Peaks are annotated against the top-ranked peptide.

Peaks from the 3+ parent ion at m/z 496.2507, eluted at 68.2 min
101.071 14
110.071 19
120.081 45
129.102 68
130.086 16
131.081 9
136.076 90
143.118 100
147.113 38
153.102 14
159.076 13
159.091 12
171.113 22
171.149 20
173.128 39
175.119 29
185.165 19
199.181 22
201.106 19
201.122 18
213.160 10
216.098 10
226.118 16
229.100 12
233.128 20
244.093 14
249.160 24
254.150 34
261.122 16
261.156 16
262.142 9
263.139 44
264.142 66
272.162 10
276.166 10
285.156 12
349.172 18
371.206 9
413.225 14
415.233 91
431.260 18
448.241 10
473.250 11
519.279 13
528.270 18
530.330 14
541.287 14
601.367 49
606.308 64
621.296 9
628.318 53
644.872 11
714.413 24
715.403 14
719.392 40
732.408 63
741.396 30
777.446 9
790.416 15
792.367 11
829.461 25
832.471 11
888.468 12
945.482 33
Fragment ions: 175.119 y1 +R | 276.166 y2 +T | 413.225 y3 +H | 541.287 y4 +Q | 628.318 y5 +S | 741.396 y6 +L | 371.206 y6^2 | 888.468 y7 +F | 945.482 y8 +G | 473.250 y8^2 | 171.113 b2 +GL | 285.156 b3 +N | 262.142 y4-18^2 | 528.270 y9-18^2 | 153.102 b2-18 | 143.118 a2 | 101.071 Imm-Q | 110.071 Imm-H | 120.081 Imm-F
Call: GLNEQGFLSQHTR - firm, 99%
Modifications: none; Monoisotopic mass: 1485.7324 Da; Mass error: -1.5 ppm; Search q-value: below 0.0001; Precursor neutral mass: 1485.730 Da; Residues whose order the peaks leave open: G1-L2, E4-Q5
Looks chimeric with: YPMAVGLNK/2 at m/z 496.76, with 147.113 y1 | 261.122 b2 | 261.156 y2 | 431.260 y4 | 530.330 y5 | 601.367 y6 | 732.408 y7 | 829.461 y8

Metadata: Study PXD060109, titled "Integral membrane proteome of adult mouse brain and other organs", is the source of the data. Material from Mus musculus was analysed. Experimental condition: genotype: wild type; material: spleen; extract: integral membrane fraction (carbonate-extracted); time: adult. Proteins were subjected to digestion with trypsin.